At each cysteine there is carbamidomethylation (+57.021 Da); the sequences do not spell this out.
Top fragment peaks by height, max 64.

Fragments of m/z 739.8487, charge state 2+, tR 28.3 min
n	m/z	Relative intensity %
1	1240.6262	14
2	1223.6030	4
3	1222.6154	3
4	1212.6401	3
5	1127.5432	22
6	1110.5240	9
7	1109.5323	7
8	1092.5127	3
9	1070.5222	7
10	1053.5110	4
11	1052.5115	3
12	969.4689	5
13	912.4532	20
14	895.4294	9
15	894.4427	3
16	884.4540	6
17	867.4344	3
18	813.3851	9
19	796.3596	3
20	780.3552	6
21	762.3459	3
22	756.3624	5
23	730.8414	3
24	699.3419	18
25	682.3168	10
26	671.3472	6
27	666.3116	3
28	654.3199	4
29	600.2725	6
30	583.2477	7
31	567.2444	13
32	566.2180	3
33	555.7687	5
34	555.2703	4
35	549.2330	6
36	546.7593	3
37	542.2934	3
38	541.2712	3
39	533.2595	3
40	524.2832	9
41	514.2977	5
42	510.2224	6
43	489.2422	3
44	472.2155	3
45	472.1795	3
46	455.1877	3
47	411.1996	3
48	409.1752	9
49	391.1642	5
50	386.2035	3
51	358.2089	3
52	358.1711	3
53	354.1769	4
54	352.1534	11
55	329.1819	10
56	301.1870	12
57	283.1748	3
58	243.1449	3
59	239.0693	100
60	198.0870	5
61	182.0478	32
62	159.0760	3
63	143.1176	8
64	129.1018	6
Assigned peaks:
y1 +M[Dioxidation] 182.0478
y2 +G 239.0693
y3 +I 352.1534
y4 +G 409.1752
y5 +T 510.2224
y6 +G 567.2444
y7 +V 666.3116
y9 +GG 780.3552
b2 +KN 243.1449
b3 +D 358.1711
b4 +N 472.2155
b5 +Q 600.2725
b6 +V 699.3419
b7 +G 756.3624
b8 +G 813.3851
b9 +V 912.4532
b10 +G 969.4689
b11 +T 1070.5222
b12 +G 1127.5432
b13 +I 1240.6262
y4-H2O 391.1642
y6-H2O 549.2330
y9-H2O 762.3459
b4-NH3 455.1877
b5-NH3 583.2477
b6-NH3 682.3168
b8-NH3 796.3596
b9-H2O 894.4427
b9-NH3 895.4294
b11-H2O 1052.5115
b12-H2O 1109.5323
b12-NH3 1110.5240
b12-H2O++ 555.2703
b13-H2O 1222.6154
b13-NH3 1223.6030
a6 671.3472
a9 884.4540
a13 1212.6401
precursor-H2O++ 730.8414
int. GT 159.0760
int. GTGI 329.1819
int. NDNQ 472.1795
b12-H2O++ 13C 555.7687
Possible identities: {"KNDNQVGGVGTGIGM[Dioxidation]": 0.90}
Modifications: dioxidation on M15; Theoretical neutral mass: 1477.6831 Da; Mass error: -0.2 ppm; Matched intensity: 81%; Cleavages seen: 13 of 14; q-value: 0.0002; Measured neutral mass: 1477.683 Da; Order not fixed by the main ion series: K1-N2

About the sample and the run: organism=Prevotella intermedia ATCC 25611 = DSM 20706. Experimental condition: strain: ATCC 25611; medium: brain-heart infusion and tryptic soy broth with hemin, vitamin K and cysteine; time: 24 h growth. The peptides come from proteins digested with trypsin. For these measurements the instrument was Orbitrap Fusion Lumos.